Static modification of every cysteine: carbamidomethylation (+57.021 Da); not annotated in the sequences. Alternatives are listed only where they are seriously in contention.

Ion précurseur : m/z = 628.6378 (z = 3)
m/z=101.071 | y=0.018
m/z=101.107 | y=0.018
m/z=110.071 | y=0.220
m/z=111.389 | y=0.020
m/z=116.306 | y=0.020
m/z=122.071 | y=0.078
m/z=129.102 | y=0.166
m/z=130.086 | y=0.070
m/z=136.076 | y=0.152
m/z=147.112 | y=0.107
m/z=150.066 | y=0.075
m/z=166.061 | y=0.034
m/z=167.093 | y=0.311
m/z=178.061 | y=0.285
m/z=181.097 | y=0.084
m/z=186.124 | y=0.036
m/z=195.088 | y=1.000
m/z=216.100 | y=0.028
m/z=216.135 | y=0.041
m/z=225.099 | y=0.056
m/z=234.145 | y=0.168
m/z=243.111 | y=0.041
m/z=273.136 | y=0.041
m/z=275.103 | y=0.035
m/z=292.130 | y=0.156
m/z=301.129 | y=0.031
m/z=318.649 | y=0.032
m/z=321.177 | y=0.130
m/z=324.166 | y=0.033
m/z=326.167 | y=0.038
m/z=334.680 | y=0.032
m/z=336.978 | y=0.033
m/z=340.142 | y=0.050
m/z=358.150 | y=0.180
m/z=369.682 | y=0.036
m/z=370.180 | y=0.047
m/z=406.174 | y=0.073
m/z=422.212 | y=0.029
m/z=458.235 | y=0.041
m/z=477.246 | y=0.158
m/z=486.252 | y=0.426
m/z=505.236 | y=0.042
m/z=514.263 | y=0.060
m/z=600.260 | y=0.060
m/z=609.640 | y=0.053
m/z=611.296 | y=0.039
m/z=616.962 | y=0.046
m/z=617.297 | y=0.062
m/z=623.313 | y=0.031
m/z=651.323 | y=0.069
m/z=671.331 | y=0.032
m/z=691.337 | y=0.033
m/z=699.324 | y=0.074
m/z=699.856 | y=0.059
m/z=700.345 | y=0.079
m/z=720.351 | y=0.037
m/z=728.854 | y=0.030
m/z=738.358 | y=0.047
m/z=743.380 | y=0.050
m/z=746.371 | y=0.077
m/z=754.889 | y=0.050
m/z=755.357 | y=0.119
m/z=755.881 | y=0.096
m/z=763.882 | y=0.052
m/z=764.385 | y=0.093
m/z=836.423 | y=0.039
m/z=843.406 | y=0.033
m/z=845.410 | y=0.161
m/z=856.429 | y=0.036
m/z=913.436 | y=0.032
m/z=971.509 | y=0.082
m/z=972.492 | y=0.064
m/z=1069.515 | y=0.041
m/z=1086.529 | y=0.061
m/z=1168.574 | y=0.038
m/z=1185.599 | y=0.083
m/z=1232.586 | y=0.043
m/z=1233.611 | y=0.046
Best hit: GHYQNVVDVREEHSSK
Est. probability: 99%
Modifications: none
Chemical formula: C79H122N26O28
Calculated monoisotopic mass: 1882.8922 Da
Error: -0.3 ppm
Intensity explained: 70%
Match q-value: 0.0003
Protein: Semenogelin-2 (SEMG2, Q02383)
Protein positions: 218-233
Precursor neutral mass: 1882.892 Da
Peak annotations: imm Q 101.071 | imm K 101.107 | imm H 110.071 | y1-H2O 129.102 | y1-NH3 130.086 | imm Y 136.076 | y1 147.112 | a2 167.093 | b2 195.088 | y2-H2O 216.135 | int. HS 225.099 | y2 234.145 | int. QN 243.111 | int. HY-CO 273.136 | int. YQ 292.130 | int. HY 301.129 | y3 321.177 | b3-H2O 340.142 | b3 358.150 | int. YQN 406.174 | y4 458.235 | y8-H2O++ 477.246 | y8++ 486.252 | int. VREE 514.263 | b5 600.260 | y12-NH3++ 691.337 | b6 699.324 | y12++ 699.856 | y13-H2O++ 754.889 | y13-NH3++ 755.357 | y13++ 763.882 | y13++ iso1 764.385 | y14-H2O++ 836.423 | y14++ 845.410 | y8 971.509 | y9 1086.529 | b10 1168.574 | y10 1185.599

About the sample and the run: This one is from Homo sapiens. Experimental condition: material: sperm; extract: acid-extracted protamines, gel bands of protamine 1 and 2. Proteins were digested with trypsin. The instrument used was Orbitrap Fusion Lumos.